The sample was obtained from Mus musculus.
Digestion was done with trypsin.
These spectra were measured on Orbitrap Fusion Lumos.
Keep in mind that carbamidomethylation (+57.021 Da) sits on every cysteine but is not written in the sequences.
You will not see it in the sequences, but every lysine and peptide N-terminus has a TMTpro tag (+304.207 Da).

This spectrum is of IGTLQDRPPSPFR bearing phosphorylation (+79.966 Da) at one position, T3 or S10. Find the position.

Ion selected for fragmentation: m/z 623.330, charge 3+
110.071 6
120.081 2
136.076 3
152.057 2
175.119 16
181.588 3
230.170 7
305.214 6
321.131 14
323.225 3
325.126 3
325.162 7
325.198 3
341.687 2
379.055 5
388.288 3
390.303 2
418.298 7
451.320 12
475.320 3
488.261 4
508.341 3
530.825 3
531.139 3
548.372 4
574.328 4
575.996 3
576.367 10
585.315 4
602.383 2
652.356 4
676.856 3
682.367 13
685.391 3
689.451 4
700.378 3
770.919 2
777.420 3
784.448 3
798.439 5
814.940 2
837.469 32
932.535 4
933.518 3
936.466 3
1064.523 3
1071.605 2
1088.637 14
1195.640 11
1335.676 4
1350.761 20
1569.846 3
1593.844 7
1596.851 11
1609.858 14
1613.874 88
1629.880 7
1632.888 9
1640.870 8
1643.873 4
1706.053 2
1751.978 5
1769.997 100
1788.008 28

The modification sits at S10, so the peptide is IGTLQDRPPS[+79.9663]PFR. b3 at 576.367, b6 at 932.535 and b7 at 1088.637: consistent with S10, not with T3.

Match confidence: high
Matched peaks: 120.081: Imm-F; 175.119: y1; 305.214: whole tag; 341.687: y6-H3PO4++; 390.303: a1; 418.298: b1; 475.320: b2; 488.261: y4-H3PO4; 548.372: a3; 576.367: b3; 585.315: y5-H3PO4; 676.856: y12-H3PO4++; 682.367: y6-H3PO4; 689.451: b4; 798.439: b12-H3PO4++; 932.535: b6; 1071.605: b7-NH3; 1088.637: b7